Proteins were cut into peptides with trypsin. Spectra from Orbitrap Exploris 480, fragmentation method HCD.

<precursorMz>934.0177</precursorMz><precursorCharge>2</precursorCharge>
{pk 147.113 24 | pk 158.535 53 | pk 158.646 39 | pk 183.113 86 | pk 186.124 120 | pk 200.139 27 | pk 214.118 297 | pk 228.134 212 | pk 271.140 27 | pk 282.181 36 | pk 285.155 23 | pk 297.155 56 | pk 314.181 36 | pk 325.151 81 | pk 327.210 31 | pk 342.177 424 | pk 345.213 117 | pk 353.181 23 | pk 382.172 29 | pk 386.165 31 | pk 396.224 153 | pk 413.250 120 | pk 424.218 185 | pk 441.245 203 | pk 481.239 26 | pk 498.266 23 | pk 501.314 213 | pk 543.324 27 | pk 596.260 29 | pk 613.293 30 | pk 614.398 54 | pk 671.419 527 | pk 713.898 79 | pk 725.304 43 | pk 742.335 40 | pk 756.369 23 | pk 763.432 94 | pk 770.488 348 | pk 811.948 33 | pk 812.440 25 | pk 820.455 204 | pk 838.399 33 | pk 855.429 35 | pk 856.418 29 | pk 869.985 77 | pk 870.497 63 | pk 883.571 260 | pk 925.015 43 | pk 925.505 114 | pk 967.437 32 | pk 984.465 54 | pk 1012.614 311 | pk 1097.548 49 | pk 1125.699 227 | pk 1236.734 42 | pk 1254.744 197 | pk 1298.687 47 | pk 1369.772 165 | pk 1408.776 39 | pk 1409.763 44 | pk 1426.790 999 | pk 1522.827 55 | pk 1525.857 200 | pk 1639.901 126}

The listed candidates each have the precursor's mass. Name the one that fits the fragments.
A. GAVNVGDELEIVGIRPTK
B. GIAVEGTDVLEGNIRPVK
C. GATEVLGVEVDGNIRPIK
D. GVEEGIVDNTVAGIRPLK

Option: A; peptide: GAVNVGDELEIVGIRPTK. The number of matched b and y ions is 27 for A, 1 for B, 2 for C and 1 for D.

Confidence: 0.99
Annotated peaks: {"y1": 147.113, "y3": 345.213, "y4": 501.314, "y5": 614.398, "y6": 671.419, "y7": 770.488, "y8": 883.571, "y9": 1012.614, "y10": 1125.699, "y11": 1254.744, "y12": 1369.772, "y13": 1426.790, "y13^2": 713.898, "y14": 1525.857, "y14^2": 763.432, "y15": 1639.901, "y15^2": 820.455, "y16^2": 869.985, "b3": 228.134, "b4": 342.177, "b5": 441.245, "b6": 498.266, "b7": 613.293, "b8": 742.335, "b10": 984.465, "b11": 1097.548, "b15": 1522.827, "y11-18": 1236.734, "y13-18": 1408.776, "y13-17": 1409.763, "y15-17^2": 811.948, "b4-17": 325.151, "b5-17": 424.218, "b6-17": 481.239, "b8-17": 725.304, "b9-17": 838.399, "b10-17": 967.437, "a3": 200.139, "a4": 314.181, "a5": 413.250, "precursor-18^2": 925.015, "precursor-17^2": 925.505, "VN-28 internal": 186.124, "VN internal": 214.118, "NVG internal": 271.140, "AVN internal": 285.155, "NVGD internal": 386.165}